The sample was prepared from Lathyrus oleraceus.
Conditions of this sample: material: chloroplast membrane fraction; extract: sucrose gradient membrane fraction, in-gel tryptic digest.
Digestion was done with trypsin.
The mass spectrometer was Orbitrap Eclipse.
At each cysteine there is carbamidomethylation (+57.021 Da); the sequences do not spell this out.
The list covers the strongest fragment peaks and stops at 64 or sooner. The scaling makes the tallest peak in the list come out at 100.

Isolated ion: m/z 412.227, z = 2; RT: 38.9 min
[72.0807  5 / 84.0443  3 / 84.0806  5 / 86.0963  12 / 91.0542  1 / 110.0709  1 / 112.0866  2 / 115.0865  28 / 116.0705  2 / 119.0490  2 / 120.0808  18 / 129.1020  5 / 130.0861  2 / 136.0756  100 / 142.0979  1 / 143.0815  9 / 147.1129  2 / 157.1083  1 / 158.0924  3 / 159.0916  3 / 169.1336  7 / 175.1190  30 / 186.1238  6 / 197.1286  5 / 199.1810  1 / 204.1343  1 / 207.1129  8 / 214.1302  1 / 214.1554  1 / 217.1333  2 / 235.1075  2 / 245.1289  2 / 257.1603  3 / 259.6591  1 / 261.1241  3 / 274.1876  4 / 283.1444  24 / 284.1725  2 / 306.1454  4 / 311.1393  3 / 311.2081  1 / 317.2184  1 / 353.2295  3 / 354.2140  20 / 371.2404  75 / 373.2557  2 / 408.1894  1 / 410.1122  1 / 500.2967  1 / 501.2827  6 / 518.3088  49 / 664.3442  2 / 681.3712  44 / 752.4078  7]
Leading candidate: AAYFPVR
Conf.: 0.99
Other candidates: none
PTMs: none; Monoisotopic mass: 822.4388 Da; Explained intensity: 88%; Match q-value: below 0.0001; Species: Pisum sativum
Peak assignments:
136.0756	immonium Y
371.2404	y3
518.3088	y4
681.3712	y5
175.1190	y1
115.0865	a2
283.1444	int(YF-CO)
354.2140	y3-NH3
120.0808	immonium F
143.0815	b2
207.1129	int(AY-CO)
169.1336	int(PV-CO)
752.4078	y6
501.2827	y4-NH3
197.1286	int(PV)
72.0807	immonium V
306.1454	b3
274.1876	y2
311.1393	int(YF)
257.1603	y2-NH3
353.2295	y3-H2O
158.0924	y1-NH3
245.1289	int(FP)
235.1075	int(AY)
664.3442	y5-NH3
217.1333	int(FP-CO)
112.0866	immonium R-NH3
500.2967	y4-H2O
259.6591	y4^2
408.1894	int(YFP)
157.1083	y1-H2O